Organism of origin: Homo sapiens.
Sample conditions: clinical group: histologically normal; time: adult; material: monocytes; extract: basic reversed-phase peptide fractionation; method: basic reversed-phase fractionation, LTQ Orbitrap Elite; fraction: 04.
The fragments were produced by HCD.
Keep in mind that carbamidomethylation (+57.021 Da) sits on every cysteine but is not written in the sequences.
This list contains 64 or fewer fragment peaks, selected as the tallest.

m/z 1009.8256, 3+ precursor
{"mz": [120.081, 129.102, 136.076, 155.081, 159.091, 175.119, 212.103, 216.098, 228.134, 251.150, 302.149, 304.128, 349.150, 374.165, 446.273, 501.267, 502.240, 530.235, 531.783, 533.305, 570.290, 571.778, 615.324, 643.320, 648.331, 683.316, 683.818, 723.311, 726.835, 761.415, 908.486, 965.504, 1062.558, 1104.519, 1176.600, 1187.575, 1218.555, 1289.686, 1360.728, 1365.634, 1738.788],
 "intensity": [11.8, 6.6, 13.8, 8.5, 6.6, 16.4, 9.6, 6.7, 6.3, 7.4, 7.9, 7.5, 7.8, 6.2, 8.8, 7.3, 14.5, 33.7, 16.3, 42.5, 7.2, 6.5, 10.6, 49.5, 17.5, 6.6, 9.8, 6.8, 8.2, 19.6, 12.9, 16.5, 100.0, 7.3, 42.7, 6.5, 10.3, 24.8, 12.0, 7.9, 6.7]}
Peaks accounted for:
  1062.558 y10
  643.320 b6
  1176.600 y11
  533.305 y5
  530.235 b5
  1289.686 y12
  761.415 y7
  648.331 y6
  965.504 y9
  175.119 y1
  531.783 y10++
  502.240 a5
  136.076 immonium Y
  908.486 y8
  1360.728 y13
  120.081 immonium F
  615.324 a6
  1218.555 b11
  683.818 b12++ 13C
  212.103 PN internal
  446.273 y4
  155.081 PG internal
  726.835 b13++
  1365.634 b12
  302.149 PGF internal
  349.150 SNF internal
  304.128 b3-H2O
  251.150 HI internal
  1104.519 b10
  723.311 PNYSNF internal
  216.098 SQ internal
  1738.788 b16
  683.316 b12++
  228.134 IN internal
  374.165 SSQA internal
Shortlist: {"SSFAHIPNYSNFSSQAINPGFLDSGTIR": 0.99}
Calculated mass: 3026.4522 Da
Species: Homo sapiens
Order taken from the database: S1-H5, P7-S10, S14-Q15, G25-I27